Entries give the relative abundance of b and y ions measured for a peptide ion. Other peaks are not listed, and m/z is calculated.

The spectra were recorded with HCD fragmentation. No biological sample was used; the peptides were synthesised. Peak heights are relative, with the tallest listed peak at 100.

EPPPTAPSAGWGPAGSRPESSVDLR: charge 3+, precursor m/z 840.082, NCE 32
175.119 (7.0) y_1;
227.103 (9.0) b_2;
288.203 (99.0) y_2;
324.155 (3.0) b_3;
593.293 (2.0) b_6;
601.810 (1.0) y_11^2;
676.362 (4.0) y_6;
685.855 (4.0) y_13^2;
714.365 (5.0) y_14^2;
807.405 (3.0) y_15^2;
835.916 (8.0) y_16^2;
871.434 (6.0) y_17^2;
902.458 (5.0) y_8;
914.950 (6.0) y_18^2;
963.477 (100.0) y_19^2;
998.995 (18.0) y_20^2;
1049.519 (12.0) y_21^2;
1098.046 (37.0) y_22^2;
1146.572 (40.0) y_23^2

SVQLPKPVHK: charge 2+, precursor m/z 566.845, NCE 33
147.113 (13.0) y_1;
187.108 (30.0) b_2;
284.172 (18.0) y_2;
315.166 (75.0) b_3;
353.224 (9.0) y_6^2;
383.240 (2.0) y_3;
409.766 (4.0) y_7^2;
428.250 (8.0) b_4;
473.795 (8.0) y_8^2;
480.293 (48.0) y_4;
493.793 (2.0) b_9^2;
523.329 (2.0) y_9^2;
608.388 (6.0) y_5;
705.441 (100.0) y_6;
818.525 (26.0) y_7;
849.519 (6.0) b_8;
946.583 (9.0) y_8;
986.578 (6.0) b_9

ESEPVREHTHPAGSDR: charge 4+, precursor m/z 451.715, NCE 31
175.119 (14.0) y_1;
217.082 (4.0) b_2;
301.648 (81.0) y_6^2;
370.178 (7.0) y_7^2;
377.178 (2.0) y_3;
421.538 (6.0) y_11^3;
434.199 (44.0) y_4;
454.560 (8.0) y_12^3;
486.911 (100.0) y_13^3;
489.231 (2.0) y_9^2;
505.237 (35.0) y_5;
529.926 (12.0) y_14^3;
558.936 (14.0) y_15^3;
602.289 (67.0) y_6;
729.863 (4.0) y_13^2;
739.348 (2.0) y_7

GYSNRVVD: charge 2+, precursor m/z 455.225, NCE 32
134.045 (10.0) y_1;
221.092 (8.0) b_2;
233.113 (7.0) y_2;
289.638 (3.0) b_5^2;
308.124 (2.0) b_3;
488.283 (5.0) y_4;
578.268 (20.0) b_5;
602.326 (13.0) y_5;
677.337 (15.0) b_6;
689.358 (100.0) y_6;
776.405 (3.0) b_7

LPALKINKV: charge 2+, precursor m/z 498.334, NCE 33
118.086 (2.0) y_1;
211.144 (10.0) b_2;
246.181 (6.0) y_2;
282.181 (13.0) b_3;
357.747 (2.0) y_6^2;
360.224 (6.0) y_3;
393.266 (5.0) y_7^2;
395.265 (2.0) b_4;
439.795 (2.0) b_8^2;
441.792 (100.0) y_8^2;
473.308 (9.0) y_4;
523.360 (9.0) b_5;
601.403 (13.0) y_5;
636.444 (2.0) b_6;
714.487 (18.0) y_6;
750.487 (4.0) b_7;
785.524 (33.0) y_7;
882.577 (19.0) y_8

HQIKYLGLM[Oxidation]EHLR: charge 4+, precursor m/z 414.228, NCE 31
175.119 (41.0) y_1;
213.135 (15.0) y_3^2;
254.156 (6.0) b_4^2;
266.125 (100.0) b_2;
277.656 (3.0) y_4^2;
288.203 (44.0) y_2;
328.848 (3.0) y_8^3;
335.687 (35.0) b_5^2;
351.174 (30.0) y_5^2;
379.209 (56.0) b_3;
383.202 (1.0) y_9^3;
392.229 (12.0) b_6^2;
407.716 (19.0) y_6^2;
420.740 (5.0) b_7^2;
425.262 (56.0) y_3;
425.901 (4.0) y_10^3;
436.226 (89.0) y_7^2;
456.236 (2.0) b_11^3;
463.595 (1.0) y_11^3;
477.282 (7.0) b_8^2;
492.768 (44.0) y_8^2;
507.304 (21.0) b_4;
554.305 (60.0) y_4;
574.300 (11.0) y_9^2;
638.348 (19.0) y_10^2;
670.367 (6.0) b_5;
701.340 (31.0) y_5;
783.451 (1.0) b_6;
814.424 (4.0) y_6;
840.473 (1.0) b_7;
871.445 (26.0) y_7;
953.557 (1.0) b_8;
984.530 (2.0) y_8

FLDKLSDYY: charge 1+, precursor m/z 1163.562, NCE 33
182.081 (1.0) y_1;
261.160 (44.0) b_2;
345.145 (7.0) y_2;
376.187 (48.0) b_3;
504.282 (30.0) b_4;
617.366 (100.0) b_5;
660.288 (1.0) y_5;
704.398 (23.0) b_6;
788.383 (11.0) y_6;
819.425 (20.0) b_7;
903.409 (6.0) y_7;
982.488 (8.0) b_8;
1016.494 (1.0) y_8

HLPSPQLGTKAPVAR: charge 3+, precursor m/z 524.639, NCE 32
175.119 (8.0) y_1;
251.150 (80.0) b_2;
345.224 (1.0) y_3;
400.243 (1.0) y_8^2;
435.235 (5.0) b_4;
442.277 (15.0) y_4;
456.785 (4.0) y_9^2;
513.314 (15.0) y_5;
520.814 (2.0) y_10^2;
569.341 (89.0) y_11^2;
612.857 (20.0) y_12^2;
641.409 (10.0) y_6;
660.346 (6.0) b_6;
661.383 (100.0) y_13^2;
717.925 (10.0) y_14^2;
742.457 (6.0) y_7;
799.478 (25.0) y_8;
912.562 (15.0) y_9;
931.500 (1.0) b_9;
1040.621 (2.0) y_10;
1137.674 (4.0) y_11